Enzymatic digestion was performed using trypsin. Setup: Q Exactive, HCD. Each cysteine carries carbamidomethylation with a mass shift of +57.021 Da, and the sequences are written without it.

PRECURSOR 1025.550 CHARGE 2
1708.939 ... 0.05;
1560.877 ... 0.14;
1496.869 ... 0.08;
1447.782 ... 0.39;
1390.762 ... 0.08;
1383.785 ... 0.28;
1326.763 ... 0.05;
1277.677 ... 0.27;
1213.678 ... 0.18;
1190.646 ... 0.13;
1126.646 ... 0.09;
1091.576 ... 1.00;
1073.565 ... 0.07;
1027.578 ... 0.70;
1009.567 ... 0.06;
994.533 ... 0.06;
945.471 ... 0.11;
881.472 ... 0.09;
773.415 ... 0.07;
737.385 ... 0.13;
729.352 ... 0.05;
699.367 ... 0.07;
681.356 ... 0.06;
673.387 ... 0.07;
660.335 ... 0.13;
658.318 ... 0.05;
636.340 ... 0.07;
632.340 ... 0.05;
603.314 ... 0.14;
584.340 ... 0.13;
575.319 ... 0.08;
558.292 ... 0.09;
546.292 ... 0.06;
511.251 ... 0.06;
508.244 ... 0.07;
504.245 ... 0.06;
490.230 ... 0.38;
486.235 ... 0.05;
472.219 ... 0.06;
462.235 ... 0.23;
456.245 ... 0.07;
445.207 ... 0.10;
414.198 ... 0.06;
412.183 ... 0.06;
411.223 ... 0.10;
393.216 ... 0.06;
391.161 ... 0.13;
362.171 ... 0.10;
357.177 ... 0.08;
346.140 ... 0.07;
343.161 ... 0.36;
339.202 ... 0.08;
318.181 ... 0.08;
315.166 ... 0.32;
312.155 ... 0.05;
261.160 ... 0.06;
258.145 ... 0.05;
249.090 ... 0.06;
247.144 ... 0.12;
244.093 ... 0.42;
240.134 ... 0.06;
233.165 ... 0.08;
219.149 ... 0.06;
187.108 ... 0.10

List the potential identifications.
{"GADVFIGLSVPGTVTKDM[Oxidation]VK": 0.99}

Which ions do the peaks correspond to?
int. SV at 187.108 | int. VF-CO at 219.149 | int. FI-CO at 233.165 | int. GLS-H2O at 240.134 | b3 at 244.093 | int. VF at 247.144 | int. GLS at 258.145 | int. FI at 261.160 | a4 at 315.166 | int. FIG at 318.181 | b4 at 343.161 | int. DVF at 362.171 | y3 at 393.216 | int. PGTVT at 456.245 | a5 at 462.235 | b5-H2O at 472.219 | b5 at 490.230 | y4 at 508.244 | y10++ at 546.292 | a6 at 575.319 | int. PGTVTK at 584.340 | b6 at 603.314 | a7 at 632.340 | y5 at 636.340 | b7 at 660.335 | y6-CH4SO at 673.387 | y6 at 737.385 | b8 at 773.415 | y10-CH4SO at 1027.578 | y10-H2O at 1073.565 | y10 at 1091.576 | y11-CH4SO at 1126.646 | y11 at 1190.646 | y12-CH4SO at 1213.678 | y12 at 1277.677 | y13-CH4SO at 1326.763 | y14-CH4SO at 1383.785 | y13 at 1390.762 | y14 at 1447.782 | y15-CH4SO at 1496.869 | y15 at 1560.877